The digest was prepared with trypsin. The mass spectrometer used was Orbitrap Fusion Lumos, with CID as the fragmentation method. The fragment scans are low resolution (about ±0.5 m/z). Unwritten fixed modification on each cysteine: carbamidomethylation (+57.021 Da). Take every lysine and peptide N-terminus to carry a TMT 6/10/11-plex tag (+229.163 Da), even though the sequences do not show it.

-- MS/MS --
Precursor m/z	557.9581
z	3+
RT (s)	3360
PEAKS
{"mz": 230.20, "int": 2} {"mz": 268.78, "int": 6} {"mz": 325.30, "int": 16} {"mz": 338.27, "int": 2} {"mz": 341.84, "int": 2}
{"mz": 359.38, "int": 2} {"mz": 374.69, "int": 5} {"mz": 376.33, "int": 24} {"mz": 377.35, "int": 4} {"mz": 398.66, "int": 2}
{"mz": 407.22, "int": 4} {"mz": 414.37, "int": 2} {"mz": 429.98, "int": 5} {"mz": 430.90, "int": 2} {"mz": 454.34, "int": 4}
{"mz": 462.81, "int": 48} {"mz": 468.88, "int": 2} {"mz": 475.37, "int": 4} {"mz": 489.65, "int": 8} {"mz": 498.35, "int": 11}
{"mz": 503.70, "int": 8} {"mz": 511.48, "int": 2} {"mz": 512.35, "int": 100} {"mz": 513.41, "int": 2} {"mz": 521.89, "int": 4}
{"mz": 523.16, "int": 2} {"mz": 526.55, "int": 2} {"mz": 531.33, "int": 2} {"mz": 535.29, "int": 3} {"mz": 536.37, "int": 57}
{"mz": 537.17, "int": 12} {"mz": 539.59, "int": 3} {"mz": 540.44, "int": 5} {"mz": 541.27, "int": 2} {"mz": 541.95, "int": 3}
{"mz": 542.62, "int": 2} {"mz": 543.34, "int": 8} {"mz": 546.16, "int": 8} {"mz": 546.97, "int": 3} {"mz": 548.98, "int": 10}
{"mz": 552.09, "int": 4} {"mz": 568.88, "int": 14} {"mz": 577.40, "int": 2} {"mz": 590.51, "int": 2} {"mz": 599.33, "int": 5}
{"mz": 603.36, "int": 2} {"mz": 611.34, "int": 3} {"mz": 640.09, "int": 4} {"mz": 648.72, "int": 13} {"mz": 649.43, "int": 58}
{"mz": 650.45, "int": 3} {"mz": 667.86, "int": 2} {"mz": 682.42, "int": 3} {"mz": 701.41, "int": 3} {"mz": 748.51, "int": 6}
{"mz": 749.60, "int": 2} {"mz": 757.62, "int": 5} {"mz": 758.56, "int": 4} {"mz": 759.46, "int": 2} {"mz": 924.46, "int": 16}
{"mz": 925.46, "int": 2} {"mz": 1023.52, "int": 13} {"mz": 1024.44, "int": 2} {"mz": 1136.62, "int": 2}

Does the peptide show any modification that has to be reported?
None to report.

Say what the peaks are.
268.78 y2++
325.30 y3++
374.69 y4++
376.33 y1
377.35 y1 isotope
462.81 b5++
503.70 b6-H2O++ or b6-NH3++
512.35 b6++
536.37 y2
537.17 y2 isotope
568.88 b7++
649.43 y3
650.45 y3 isotope
682.42 b3
748.51 y4
749.60 y4 isotope
924.46 b5
925.46 b5 isotope
1023.52 b6
1024.44 b6 isotope
1136.62 b7

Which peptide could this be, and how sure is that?
* EYCNQVLCK, 0.99

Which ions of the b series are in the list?
b3, b5, b6 and b7.